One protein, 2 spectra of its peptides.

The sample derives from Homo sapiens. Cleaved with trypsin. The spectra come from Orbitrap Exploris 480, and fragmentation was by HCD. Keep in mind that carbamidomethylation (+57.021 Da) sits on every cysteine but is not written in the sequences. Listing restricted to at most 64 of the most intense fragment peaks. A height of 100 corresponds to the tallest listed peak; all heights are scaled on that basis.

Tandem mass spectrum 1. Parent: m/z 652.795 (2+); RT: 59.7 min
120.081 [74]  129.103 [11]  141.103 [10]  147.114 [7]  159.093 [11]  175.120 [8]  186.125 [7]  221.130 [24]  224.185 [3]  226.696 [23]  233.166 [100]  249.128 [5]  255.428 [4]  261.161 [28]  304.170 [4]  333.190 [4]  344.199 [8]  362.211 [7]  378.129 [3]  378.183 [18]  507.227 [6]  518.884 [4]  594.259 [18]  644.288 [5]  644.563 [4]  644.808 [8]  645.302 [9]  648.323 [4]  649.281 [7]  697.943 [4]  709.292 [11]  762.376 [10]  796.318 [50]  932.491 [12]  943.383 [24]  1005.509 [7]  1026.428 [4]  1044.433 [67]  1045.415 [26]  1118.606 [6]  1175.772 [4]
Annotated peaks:
120.08,imm F
129.10,y1-H2O
147.11,y1
221.13,int. TF-CO
233.17,a2
249.13,int. TF
261.16,b2
344.20,b3-H2O
362.21,b3
378.18,y3
507.23,y4
594.26,y5
644.29,precursor-NH3²⁺
709.29,y6
796.32,y7
943.38,y8
1026.43,y9-H2O
1044.43,y9
Possible sequences:
* FITFSDSECAK, 99%

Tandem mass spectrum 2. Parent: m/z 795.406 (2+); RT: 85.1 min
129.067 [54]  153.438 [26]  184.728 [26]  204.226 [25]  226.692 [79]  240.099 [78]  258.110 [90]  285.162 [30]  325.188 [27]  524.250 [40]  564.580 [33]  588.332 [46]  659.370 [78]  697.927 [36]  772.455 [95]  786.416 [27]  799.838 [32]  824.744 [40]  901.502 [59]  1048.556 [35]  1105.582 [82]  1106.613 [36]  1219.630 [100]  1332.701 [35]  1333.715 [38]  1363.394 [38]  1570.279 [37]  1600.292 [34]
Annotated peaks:
129.07,int. AG
240.10,b2-H2O
258.11,b2
524.25,b5-H2O
588.33,y5
659.37,y6
772.46,y7
786.42,precursor-H2O²⁺
901.50,y8
1048.56,y9
1105.58,y10
1219.63,y11
1332.70,y12
1333.72,y12+i
Possible sequences:
* EQLNGFELAGRPMK, 99%

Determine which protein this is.
RNA-binding protein 39 (RBM39, Q14498).

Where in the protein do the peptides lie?
FITFSDSECAK (295-305), EQLNGFELAGRPMK (309-322).

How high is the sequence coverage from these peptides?
They cover 5% of the protein, 25 of its 530 residues.